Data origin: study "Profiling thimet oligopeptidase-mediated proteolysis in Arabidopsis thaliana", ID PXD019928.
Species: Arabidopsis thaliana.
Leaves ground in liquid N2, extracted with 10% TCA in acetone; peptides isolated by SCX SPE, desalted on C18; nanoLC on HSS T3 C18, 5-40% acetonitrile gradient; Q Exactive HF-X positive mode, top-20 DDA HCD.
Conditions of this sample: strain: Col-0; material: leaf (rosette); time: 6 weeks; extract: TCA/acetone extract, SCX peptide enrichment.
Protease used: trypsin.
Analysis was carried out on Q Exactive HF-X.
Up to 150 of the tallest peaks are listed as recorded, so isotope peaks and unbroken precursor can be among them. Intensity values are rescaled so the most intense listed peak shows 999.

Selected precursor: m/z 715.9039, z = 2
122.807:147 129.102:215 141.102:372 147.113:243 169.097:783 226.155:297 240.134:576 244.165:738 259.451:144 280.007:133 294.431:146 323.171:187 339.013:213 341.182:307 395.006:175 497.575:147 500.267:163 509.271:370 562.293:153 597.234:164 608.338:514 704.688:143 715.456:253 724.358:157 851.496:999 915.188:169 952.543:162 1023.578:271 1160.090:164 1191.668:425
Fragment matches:
129.10  y1-H2O+
141.10  a2+
147.11  y1+
169.10  b2+
226.16  y2-H2O+
240.13  b3+
244.17  y2+
341.18  int. PAAT
509.27  int. PAPAAT
562.29  b7-H2O+
851.50  y9+
952.54  y10+
1023.58  y11+
1191.67  y13+
Peptide call: APAPAATPAPTAAVPK, 90%
PTMs: none; Formula: C65H107N17O19; Precursor mass error: +0.2 ppm; Matched intensity: 66%; Backbone bonds with an ion: 7 of 15